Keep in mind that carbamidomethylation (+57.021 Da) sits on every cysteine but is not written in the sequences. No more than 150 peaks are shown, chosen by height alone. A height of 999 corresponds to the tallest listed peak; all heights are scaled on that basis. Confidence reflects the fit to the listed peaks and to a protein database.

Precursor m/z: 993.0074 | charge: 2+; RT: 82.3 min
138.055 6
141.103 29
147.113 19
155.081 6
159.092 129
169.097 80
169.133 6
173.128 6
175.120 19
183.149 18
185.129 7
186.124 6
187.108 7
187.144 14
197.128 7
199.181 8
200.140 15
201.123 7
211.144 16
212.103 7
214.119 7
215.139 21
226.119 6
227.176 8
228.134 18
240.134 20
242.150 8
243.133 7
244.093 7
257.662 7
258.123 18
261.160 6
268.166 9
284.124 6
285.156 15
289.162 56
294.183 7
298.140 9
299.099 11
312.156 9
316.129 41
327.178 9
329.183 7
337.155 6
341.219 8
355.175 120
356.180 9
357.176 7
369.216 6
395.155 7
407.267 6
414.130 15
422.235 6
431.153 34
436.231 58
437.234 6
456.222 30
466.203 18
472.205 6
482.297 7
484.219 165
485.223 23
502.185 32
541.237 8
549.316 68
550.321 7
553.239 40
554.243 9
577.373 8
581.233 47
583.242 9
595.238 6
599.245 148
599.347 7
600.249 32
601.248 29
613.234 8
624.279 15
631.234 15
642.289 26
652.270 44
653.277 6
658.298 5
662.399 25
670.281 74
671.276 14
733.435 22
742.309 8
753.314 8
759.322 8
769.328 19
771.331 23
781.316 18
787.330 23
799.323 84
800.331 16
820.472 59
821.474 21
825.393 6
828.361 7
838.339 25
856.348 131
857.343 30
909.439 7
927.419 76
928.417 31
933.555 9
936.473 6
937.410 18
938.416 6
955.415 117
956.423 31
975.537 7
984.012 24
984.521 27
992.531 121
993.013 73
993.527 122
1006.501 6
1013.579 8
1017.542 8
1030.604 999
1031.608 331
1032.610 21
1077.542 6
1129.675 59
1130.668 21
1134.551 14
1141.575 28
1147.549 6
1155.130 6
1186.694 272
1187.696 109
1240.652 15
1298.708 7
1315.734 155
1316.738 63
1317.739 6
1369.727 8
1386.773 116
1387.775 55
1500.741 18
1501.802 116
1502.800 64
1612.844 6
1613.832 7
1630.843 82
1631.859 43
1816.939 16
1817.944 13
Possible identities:
1. PAWEDAEGVPISAILFGGR [99%]
Modifications: none
Formula: C91H137N23O27
Calculated monoisotopic mass: 1984.0054 Da
Precursor mass error: -2.6 ppm
Share of listed intensity explained: 82%
Bonds covered: 16 of 18
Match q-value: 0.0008
Source protein: Phosphoenolpyruvate carboxykinase [GTP] (PSYICH_LOCUS2945, A0A9P0G9B7)
Cleavage: one end was not made by the enzyme
Residues the ladder does not order: P1-A2
Peak assignments:
  175.120 y1
  289.162 y3
  436.231 y4
  549.316 y5
  662.399 y6
  733.435 y7
  820.472 y8
  933.555 y9
  1030.604 y10
  1129.675 y11
  1186.694 y12
  1315.734 y13
  1386.773 y14
  1501.802 y15
  1630.843 y16
  1816.939 y17
  169.097 b2
  355.175 b3
  484.219 b4
  599.245 b5
  670.281 b6
  799.323 b7
  856.348 b8
  955.415 b9
  1013.579 y10-NH3
  1298.708 y13-NH3
  1612.844 y16-H2O
  1613.832 y16-NH3
  581.233 b5-H2O
  652.270 b6-H2O
  781.316 b7-H2O
  838.339 b8-H2O
  937.410 b9-H2O
  1147.549 b11-H2O
  141.103 a2
  327.178 a3
  456.222 a4
  642.289 a6
  771.331 a7
  927.419 a9
  984.012 parent-H2O(2+)
  993.013 parent(2+)
  169.133 internal VP-CO
  173.128 internal IS-CO
  183.149 internal PI-CO
  185.129 internal AI
  197.128 internal VP
  199.181 internal IL-CO
  201.123 internal IS
  211.144 internal PI
  227.176 internal IL
  258.123 internal AW
  261.160 internal LF
  316.129 internal WE
  357.176 internal AEGV
  369.216 internal PISA
  431.153 internal WED
  482.297 internal PISAI
  159.092 immonium W
  356.180 b3+i
  437.234 y4+i
  485.223 b4+i
  550.321 y5+i
  600.249 b5+i
  653.277 b6-H2O+i
  800.331 b7+i
  821.474 y8+i
  928.417 a9+i
  938.416 b9-H2O+i
  956.423 b9+i
  984.521 parent-H2O(2+)+i
  1031.608 y10+i
  1032.610 y10+2i
  1187.696 y12+i
  1316.738 y13+i
  1317.739 y13+2i
  1387.775 y14+i
  1502.800 y15+i
  1631.859 y16+i
  1817.944 y17+i

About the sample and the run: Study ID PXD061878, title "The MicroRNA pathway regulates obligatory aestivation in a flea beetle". The sample was obtained from Psylliodes chrysocephalus. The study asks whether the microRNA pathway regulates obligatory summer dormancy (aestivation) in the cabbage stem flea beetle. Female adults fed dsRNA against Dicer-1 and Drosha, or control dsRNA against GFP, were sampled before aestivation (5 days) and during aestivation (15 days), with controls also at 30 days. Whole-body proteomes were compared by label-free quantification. The sample: material: whole body, adult females (pool of 4). Digestion of the proteins employed trypsin. Acquisition details: instrument Q Exactive, fragmentation HCD.